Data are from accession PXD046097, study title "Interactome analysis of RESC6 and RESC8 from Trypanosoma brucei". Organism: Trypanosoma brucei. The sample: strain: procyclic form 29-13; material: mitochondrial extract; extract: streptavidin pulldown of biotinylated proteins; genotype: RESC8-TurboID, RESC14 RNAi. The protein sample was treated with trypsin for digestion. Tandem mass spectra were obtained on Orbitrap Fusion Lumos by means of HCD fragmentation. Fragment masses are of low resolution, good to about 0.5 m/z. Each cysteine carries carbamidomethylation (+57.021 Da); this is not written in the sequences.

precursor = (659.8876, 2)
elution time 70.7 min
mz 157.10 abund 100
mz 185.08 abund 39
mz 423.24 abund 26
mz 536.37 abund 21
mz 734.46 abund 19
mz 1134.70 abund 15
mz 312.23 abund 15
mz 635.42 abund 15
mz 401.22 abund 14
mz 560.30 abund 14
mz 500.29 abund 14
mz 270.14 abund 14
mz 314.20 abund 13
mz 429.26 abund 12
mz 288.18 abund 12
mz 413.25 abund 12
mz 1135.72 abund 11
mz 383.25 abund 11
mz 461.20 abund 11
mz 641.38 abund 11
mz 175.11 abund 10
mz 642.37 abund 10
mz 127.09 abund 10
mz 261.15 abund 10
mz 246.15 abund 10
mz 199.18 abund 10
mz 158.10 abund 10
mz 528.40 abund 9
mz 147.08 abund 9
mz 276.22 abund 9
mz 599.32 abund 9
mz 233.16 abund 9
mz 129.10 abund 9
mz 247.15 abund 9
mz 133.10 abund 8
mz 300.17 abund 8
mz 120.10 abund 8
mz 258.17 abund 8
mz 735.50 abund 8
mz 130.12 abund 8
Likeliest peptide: AIADTIVVIFEK
Reliability: 99%
Also possible: none found
Elemental formula: C62H103N13O18
Theoretical neutral mass: 1317.7544 Da
Share of listed intensity explained: 51%
Bonds covered: 7 of 11
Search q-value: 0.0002
Taxon: Trypanosoma brucei
Precursor neutral mass: 1317.761 Da
Order not shown by the fragments: A1-I2, A3-I6
Peak assignments: imm F at 120.10, y1-H2O at 129.10, y1 at 147.08, a2 at 157.10, b2 at 185.08, y2-H2O at 258.17, y2 at 276.22, y3 at 423.24, y4 at 536.37, y5 at 635.42, y6 at 734.46, y6 M+1 at 735.50, y10 at 1134.70, y10 M+1 at 1135.72